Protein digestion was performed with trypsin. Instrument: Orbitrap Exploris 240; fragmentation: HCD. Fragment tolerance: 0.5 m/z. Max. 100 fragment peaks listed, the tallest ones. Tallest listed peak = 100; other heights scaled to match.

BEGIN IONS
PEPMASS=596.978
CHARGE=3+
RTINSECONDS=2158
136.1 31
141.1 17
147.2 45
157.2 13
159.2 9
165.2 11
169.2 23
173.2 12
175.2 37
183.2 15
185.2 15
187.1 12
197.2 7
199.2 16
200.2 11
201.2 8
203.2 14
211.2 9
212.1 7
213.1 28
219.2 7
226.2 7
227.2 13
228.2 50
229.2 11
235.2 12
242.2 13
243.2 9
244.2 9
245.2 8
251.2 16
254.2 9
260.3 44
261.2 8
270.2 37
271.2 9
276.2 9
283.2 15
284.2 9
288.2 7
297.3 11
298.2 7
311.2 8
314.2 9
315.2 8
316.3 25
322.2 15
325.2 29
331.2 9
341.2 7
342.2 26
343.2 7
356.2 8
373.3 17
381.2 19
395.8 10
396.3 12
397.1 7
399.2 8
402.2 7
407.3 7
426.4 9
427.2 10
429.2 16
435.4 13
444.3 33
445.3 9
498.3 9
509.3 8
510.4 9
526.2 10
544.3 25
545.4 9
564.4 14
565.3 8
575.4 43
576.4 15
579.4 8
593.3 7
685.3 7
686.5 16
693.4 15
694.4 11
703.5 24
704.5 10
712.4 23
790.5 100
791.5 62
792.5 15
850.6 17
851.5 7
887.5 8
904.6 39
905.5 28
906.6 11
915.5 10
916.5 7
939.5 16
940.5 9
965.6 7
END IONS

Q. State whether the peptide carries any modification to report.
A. No, none.

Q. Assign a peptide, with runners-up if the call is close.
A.
1. VKPAPDESDFQMALLK: 0.99

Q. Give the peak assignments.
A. b2 = 228.2, y1 = 147.2, y2 = 260.3, y5 = 575.4, y4 = 444.3, b3 = 325.2, y6 = 703.5, y3 = 373.3, y7 = 850.6, b9 = 939.5, y6-NH3 = 686.5, y5 isotope = 576.4, y2-H2O = 242.2, b4 = 396.3, a3 = 297.3, y6 isotope = 704.5, y4 isotope = 445.3, y4-H2O = 426.4, b2-NH3 = 211.2, b9 isotope = 940.5, y3-NH3 = 356.2, y8 = 965.6, y5++ = 288.2, y7 isotope = 851.5

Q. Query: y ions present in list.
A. y1, y2, y3, y4, y5, y6, y7 and y8.

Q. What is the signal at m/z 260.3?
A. m/z 260.3 is assigned as y2, that is, the last 2 residues (LK), charge 1+.

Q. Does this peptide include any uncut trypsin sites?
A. No site was missed.

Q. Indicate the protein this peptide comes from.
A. Interleukin enhancer-binding factor 2 homolog isoform X1 (552452, A0A7M7GNT1), residues 51 to 66.